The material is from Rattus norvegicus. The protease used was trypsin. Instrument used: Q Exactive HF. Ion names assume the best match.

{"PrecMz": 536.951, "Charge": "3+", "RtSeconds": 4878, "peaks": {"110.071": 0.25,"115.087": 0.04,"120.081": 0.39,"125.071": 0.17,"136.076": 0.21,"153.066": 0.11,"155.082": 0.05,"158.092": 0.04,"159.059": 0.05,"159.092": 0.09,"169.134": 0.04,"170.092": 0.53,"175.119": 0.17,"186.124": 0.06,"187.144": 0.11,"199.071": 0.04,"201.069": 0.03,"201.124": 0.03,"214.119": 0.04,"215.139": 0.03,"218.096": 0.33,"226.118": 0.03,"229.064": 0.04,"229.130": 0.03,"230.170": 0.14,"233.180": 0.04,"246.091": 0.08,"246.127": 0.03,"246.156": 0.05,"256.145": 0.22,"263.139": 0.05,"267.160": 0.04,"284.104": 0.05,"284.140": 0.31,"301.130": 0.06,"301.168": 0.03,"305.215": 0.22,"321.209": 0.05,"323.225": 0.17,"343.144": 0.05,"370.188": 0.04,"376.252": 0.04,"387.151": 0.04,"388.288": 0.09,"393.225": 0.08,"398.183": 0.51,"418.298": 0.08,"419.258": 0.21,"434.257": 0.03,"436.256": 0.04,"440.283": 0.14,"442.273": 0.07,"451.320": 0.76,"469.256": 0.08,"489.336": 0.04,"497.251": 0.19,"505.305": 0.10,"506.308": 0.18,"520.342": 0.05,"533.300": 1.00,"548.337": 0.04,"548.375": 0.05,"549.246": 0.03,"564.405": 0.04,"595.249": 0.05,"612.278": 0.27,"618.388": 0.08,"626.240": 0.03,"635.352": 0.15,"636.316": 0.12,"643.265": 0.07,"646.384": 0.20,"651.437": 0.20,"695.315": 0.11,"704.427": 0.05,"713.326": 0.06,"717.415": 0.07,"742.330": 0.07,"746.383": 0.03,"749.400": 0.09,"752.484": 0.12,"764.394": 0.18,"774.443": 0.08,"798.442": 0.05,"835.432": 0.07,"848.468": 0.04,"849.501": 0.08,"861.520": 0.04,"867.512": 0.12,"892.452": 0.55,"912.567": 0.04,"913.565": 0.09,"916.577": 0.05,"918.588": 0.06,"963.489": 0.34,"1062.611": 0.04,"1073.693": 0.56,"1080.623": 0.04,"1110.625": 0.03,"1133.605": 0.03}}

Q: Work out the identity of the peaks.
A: 451.320 y1 | 651.437 y3 | 752.484 y4 | 867.512 y5 | 434.257 y5^2 | 1080.623 y7 | 246.091 b2 | 343.144 b3 | 643.265 b5 | 742.330 b6 | 520.342 y2-H2O | 849.501 y5-H2O | 1062.611 y7-H2O | 229.064 b2-NH3 | 626.240 b5-NH3 | 218.096 a2 | 159.092 W immonium | 305.215 tag ion

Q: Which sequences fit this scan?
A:
- NMPWNVDTLSK(+304.21) [high, 99%]

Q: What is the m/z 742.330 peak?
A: m/z 742.330 is b6: the first 6 residues (NMPWNV), charge 1+.

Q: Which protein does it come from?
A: Hsp90 co-chaperone Cdc37 (Cdc37, Q63692), residues 112 to 122.